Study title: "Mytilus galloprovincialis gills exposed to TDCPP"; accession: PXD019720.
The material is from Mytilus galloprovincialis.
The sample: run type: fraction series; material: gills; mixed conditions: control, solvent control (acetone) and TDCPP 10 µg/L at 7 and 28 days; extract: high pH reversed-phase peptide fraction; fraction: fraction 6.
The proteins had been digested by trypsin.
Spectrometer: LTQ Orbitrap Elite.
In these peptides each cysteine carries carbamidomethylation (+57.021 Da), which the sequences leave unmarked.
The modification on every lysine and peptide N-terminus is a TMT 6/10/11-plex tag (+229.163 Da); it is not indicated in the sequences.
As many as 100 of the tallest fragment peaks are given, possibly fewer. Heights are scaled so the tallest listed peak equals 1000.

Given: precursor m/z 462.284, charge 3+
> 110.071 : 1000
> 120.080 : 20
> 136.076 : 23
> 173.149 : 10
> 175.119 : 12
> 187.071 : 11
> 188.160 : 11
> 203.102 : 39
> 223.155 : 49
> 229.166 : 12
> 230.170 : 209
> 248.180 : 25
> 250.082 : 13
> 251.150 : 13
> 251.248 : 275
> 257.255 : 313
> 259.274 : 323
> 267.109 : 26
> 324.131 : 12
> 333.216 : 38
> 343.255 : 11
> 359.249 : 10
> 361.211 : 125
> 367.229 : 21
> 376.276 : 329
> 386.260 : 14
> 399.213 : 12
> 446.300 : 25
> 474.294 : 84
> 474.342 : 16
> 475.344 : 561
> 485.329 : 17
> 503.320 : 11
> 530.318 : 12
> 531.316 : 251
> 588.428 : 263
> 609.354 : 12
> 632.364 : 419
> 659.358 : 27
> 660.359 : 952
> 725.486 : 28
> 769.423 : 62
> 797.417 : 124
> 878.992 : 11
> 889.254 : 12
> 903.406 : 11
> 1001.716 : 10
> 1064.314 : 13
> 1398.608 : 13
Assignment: MLGEHIVK
Estimated probability: 99%
Molecular formula: C57[13C]8H111N13[15N]2O15S; Intensity explained: 78%; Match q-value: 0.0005; From protein: Glycerol-3-phosphate dehydrogenase [NAD(+)] (MGAL_10B089656, A0A8B6H6J5); Location: 272-279; Organism: Mytilus galloprovincialis
Peak identities: {"376.28": "y1", "475.34": "y2", "588.43": "y3", "725.49": "y4", "361.21": "b1", "474.29": "b2", "531.32": "b3", "660.36": "b4", "797.42": "b5", "399.21": "b5++", "359.25": "y1-NH3", "333.22": "a1", "446.30": "a2", "503.32": "a3", "632.36": "a4", "769.42": "a5", "187.07": "int GE", "223.16": "int HI-CO", "251.15": "int HI", "267.11": "int EH", "324.13": "int GEH", "110.07": "imm. H", "230.17": "tag ion"}